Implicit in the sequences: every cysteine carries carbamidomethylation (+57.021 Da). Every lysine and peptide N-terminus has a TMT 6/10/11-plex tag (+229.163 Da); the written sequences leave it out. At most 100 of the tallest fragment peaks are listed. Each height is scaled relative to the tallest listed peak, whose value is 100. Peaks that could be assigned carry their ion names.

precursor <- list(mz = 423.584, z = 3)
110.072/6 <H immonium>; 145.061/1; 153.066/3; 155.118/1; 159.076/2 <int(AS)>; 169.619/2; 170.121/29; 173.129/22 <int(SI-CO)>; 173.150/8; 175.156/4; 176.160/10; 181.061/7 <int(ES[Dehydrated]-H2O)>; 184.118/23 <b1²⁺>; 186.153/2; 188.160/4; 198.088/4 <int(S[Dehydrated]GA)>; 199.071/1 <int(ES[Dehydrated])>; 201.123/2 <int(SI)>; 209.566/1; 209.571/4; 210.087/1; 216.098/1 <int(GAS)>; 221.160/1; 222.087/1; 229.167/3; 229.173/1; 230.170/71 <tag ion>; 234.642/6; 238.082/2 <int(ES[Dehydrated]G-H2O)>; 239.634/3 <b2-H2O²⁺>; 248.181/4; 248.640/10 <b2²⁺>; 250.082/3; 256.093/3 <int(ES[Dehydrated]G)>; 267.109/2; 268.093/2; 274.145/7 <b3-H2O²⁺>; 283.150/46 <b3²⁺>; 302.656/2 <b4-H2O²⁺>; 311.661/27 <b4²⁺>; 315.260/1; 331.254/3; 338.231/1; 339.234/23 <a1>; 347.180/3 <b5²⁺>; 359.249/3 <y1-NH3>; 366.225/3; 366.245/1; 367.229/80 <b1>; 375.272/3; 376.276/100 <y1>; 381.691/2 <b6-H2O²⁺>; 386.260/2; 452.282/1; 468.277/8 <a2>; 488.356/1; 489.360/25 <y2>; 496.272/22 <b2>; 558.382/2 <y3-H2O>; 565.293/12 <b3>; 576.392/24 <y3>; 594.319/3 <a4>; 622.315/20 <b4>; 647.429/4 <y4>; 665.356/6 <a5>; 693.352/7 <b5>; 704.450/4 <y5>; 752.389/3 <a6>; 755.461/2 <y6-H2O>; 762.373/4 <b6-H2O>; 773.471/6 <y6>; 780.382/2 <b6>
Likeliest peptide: HES[Dehydrated]GASIK
Posterior probability: 90%
Modified residues: dehydration on S3; Theoretical neutral mass: 1267.7290 Da; Intensity explained: 85%; Source protein: Heterogeneous nuclear ribonucleoprotein K (HNRNPK, P61978); Organism: Homo sapiens; Observed mass: 1267.730 Da

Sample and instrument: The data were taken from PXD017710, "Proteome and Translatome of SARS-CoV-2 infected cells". The specimen is from Homo sapiens. Sample conditions: run type: fraction series; material: cells; fraction: 7. Enzyme: trypsin. The instrument was Q Exactive HF, and the fragmentation method was HCD.